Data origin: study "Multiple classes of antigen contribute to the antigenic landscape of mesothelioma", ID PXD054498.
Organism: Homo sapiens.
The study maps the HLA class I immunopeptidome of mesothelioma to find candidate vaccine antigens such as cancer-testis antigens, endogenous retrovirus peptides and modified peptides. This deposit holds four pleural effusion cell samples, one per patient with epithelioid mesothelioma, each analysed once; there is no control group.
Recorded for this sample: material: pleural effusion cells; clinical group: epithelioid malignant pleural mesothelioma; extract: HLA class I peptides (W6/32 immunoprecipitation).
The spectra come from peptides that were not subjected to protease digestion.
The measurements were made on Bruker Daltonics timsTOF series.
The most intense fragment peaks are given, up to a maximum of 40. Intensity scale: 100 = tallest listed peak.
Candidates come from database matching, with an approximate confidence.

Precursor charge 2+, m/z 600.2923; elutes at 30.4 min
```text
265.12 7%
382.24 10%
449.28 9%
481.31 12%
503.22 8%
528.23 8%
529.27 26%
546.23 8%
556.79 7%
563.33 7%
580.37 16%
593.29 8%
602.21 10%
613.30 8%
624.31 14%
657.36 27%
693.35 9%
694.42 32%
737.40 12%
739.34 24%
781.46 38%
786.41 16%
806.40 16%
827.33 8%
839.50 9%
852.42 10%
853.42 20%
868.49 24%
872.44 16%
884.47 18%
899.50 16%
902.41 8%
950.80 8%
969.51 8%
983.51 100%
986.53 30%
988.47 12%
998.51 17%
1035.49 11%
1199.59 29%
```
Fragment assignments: 382.24 is y3+ +HLI | 481.31 is y4+ +V | 580.37 is y5+ +V | 694.42 is y6+ +N | 781.46 is y7+ +S | 868.49 is y8+ +S | 983.51 is y9+ +D | 556.79 is y10++ +E | 602.21 is b6-H2O+ | 1199.59 is precursor+ | 449.28 is internal VVHL
Top candidate: SEDSSNVVHLI (99%)
PTMs: none
Chemical formula: C50H82N14O20
Calculated mass: 1198.5830 Da
Backbone bonds with an ion: 8 of 10
Source protein: Integrin beta-2 (ITGB2, P05107)
Protein positions: 346-356
Taxon: Homo sapiens
Precursor neutral mass: 1198.570 Da
Order taken from the database: H9-I11